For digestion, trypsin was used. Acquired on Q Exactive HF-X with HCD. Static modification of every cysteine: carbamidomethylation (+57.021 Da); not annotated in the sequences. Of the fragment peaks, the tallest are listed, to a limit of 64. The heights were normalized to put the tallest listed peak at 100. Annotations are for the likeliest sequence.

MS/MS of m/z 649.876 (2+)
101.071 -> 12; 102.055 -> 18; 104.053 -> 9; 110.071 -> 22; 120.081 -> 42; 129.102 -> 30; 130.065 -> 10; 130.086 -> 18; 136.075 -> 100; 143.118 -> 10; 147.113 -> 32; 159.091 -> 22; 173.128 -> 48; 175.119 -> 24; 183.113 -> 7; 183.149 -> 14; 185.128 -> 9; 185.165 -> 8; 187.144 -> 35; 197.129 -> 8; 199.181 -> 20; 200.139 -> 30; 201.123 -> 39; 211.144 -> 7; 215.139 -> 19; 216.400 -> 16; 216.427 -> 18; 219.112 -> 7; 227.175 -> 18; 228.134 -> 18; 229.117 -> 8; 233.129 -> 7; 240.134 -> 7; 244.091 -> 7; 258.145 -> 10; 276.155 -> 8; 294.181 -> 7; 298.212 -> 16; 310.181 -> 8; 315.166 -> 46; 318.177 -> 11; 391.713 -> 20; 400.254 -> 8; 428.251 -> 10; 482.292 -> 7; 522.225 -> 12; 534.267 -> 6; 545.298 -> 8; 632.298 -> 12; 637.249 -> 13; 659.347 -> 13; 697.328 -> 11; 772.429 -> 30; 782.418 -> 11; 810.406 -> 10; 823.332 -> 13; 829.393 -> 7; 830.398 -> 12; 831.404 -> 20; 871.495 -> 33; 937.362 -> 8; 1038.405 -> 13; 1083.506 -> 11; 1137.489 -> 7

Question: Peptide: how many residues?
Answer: Number of residues: 12.

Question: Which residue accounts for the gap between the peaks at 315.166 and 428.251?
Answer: Spacing 113.085 -> leucine or isoleucine (L/I), residue mass 113.084.

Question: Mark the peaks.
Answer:
ion	m/z
y1	147.113
y3	318.177
y5	545.298
y6	659.347
y7	772.429
y8	871.495
b2	201.123
b3	315.166
b4	428.251
y1-H2O	129.102
y1-NH3	130.086
b2-H2O	183.113
a2	173.128
a4	400.254

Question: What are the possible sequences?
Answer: {"SLNIVINNLNGK": "very high"}

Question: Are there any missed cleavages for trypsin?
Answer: None present.

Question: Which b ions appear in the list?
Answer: b2, b3 and b4.

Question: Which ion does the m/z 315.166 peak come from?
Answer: mz=315.166; ion=b3; description=the first 3 residues (SLN), charge 1+

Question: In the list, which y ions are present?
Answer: y1, y3, y5, y6, y7 and y8.